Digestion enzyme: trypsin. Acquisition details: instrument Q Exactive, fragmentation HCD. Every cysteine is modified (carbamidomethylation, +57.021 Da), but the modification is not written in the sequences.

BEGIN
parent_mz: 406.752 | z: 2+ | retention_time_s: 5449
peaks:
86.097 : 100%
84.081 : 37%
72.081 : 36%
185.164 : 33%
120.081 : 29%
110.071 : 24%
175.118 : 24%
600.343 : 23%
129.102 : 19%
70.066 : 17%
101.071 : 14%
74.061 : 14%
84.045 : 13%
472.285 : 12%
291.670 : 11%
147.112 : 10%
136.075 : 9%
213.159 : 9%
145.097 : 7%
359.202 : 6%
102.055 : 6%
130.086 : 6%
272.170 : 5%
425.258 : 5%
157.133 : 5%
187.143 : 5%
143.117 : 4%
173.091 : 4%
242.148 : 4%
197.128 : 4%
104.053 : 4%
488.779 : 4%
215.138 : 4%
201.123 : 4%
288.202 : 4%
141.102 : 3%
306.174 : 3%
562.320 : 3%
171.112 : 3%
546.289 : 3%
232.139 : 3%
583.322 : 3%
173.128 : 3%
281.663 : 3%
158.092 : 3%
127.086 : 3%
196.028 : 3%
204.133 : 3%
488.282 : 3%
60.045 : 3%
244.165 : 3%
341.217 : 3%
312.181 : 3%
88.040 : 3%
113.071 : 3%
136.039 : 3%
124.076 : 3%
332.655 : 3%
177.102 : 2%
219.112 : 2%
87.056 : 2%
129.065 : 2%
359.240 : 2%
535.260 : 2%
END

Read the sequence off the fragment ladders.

A neutral mass of 811.489 Da follows from the precursor at m/z 406.752 with charge 2+.

y-ion ladder, read starting at the C-terminus, from H2O plus a proton (19.018):
y1 175.118: +156.100 = R
y2 272.170: +97.052 = P
y3 359.202: +87.032 = S
y4 472.285: +113.083 = L/I
y5 600.343: +128.058 = Q
Last y -> MH+ (whole peptide): 212.15 = a gap that may be L/I + V (this step gives no order)

b ions: N-terminus first, starting mass one proton (1.007):
b2 213.159: +212.152 = a gap that may be L/I + V (this step gives no order)
b3 341.217: +128.058 = Q

These singly charged ions give only part of the sequence: [212.152 Da]QLSPR. L = Leu or Ile.

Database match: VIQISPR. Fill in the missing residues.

212.152 = VI (calculated 212.152)
The whole peptide comes to 811.492 Da, against 811.489 measured.

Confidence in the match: fairly confident
Identified fragments: 86.097 = imm L/I; 72.081 = imm V; 185.164 = a2; 175.118 = y1; 600.343 = y5; 70.066 = imm P; 101.071 = imm Q; 84.045 = imm Q-17; 472.285 = y4; 291.670 = y5-18(2+); 213.159 = b2; 359.202 = y3; 272.170 = y2; 242.148 = IQ internal; 201.123 = IS internal; 583.322 = y5-17; 173.128 = IS-28 internal; 158.092 = y1-17; 60.045 = imm S; 341.217 = b3